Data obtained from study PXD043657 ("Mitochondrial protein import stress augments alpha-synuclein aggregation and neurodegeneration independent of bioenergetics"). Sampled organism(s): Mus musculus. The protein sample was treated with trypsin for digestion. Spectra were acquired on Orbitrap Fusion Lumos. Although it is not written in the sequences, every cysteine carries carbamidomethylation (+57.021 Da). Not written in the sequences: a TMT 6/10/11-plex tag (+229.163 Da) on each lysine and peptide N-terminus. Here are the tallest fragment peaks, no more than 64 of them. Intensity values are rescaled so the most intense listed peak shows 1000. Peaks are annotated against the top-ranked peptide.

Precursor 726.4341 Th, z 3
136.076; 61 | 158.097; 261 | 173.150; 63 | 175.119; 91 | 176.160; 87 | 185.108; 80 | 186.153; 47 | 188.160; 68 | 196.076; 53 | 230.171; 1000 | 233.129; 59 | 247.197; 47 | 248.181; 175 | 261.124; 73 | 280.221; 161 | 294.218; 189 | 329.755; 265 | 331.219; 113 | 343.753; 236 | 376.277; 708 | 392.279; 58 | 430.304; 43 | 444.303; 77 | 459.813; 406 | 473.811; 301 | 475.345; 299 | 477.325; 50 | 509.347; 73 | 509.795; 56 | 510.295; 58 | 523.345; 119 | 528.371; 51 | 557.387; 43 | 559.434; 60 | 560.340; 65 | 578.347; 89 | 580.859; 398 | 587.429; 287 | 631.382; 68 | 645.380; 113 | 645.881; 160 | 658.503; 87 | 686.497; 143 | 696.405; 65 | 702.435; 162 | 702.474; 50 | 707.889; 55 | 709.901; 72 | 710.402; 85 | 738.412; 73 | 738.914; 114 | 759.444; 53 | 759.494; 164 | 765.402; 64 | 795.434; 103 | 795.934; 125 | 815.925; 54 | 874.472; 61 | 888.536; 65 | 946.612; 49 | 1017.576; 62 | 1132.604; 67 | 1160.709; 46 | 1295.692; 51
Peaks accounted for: 376.28 -> y1; 475.35 -> y2; 702.47 -> y4; 759.49 -> y5; 888.54 -> y6; 1017.58 -> y7; 1132.60 -> y8; 795.93 -> y12++; 587.43 -> b1; 294.22 -> b1++; 686.50 -> b2; 343.75 -> b2++; 392.28 -> b3++; 946.61 -> b4; 473.81 -> b4++; 523.35 -> b5++; 1160.71 -> b6; 580.86 -> b6++; 645.38 -> b7++; 709.90 -> b8++; 738.41 -> b9++; 795.43 -> b10++; 559.43 -> a1; 658.50 -> a2; 233.13 -> int(PY-CO); 261.12 -> int(PY); 136.08 -> Imm-Y; 230.17 -> tag ion; 645.88 -> b7++ M+1; 710.40 -> b8++ M+1; 738.91 -> b9++ M+1
Peptide: KVPYVDEEGNLVK 90%; or KNFFFFEGVARK 5%
Different peptides fit this precursor.
Elemental formula: C91[13C]12H168N19[15N]3O28; Bond coverage: 12 of 12